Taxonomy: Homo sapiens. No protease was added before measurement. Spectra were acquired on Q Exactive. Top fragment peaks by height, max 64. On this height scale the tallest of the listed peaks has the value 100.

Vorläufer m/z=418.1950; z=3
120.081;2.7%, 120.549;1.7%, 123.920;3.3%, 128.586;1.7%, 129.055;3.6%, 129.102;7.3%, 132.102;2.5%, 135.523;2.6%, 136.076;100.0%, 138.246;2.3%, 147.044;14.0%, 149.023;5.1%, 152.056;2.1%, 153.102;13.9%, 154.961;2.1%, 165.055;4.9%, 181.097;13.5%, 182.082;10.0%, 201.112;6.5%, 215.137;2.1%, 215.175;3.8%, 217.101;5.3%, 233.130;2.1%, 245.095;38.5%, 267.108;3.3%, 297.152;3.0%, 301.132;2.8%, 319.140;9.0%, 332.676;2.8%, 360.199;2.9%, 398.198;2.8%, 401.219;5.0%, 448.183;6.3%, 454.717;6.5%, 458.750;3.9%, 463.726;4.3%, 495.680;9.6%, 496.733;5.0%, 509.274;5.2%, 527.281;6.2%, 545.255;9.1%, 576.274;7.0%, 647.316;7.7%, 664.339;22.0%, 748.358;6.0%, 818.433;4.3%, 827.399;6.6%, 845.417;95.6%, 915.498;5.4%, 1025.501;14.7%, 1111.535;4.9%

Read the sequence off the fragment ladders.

Precursor: m/z 418.1950; charge: 3+; neutral mass: 1251.563 Da.

y ions, from the C-terminus, starting at water plus a proton (19.018):
y1 182.082: +163.064 = Y
y2 319.140: +137.058 = H
y3 448.183: +129.043 = E
y4 576.274: +128.091 = K
y5 647.316: +71.042 = A
y6 748.358: +101.042 = T
y7 845.417: +97.059 = P
Intact peptide (MH+) less the final y ion: 407.15 = an open gap

That gives {407.15}PTAKEHY; these steps do not settle the rest.

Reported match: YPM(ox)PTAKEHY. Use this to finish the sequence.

- YPM(ox): calculated 407.151, observed 407.15
Whole peptide: calculated 1251.559 Da, measured 1251.563.

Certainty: secure
Peak labels: 182.082 = y_1, 319.140 = y_2, 448.183 = y_3, 576.274 = y_4, 647.316 = y_5, 748.358 = y_6, 845.417 = y_7, 496.733 = y_8²⁺, 545.255 = y_9²⁺, 301.132 = y_2-H2O, 827.399 = y_7-H2O, 1025.501 = y_9-CH4SO, 233.130 = a_2, 217.101 = int. PM(ox)-CO, 245.095 = int. PM(ox), 267.108 = int. EH, 527.281 = int. PTAKE, 664.339 = int. PTAKEH, 136.076 = imm. Y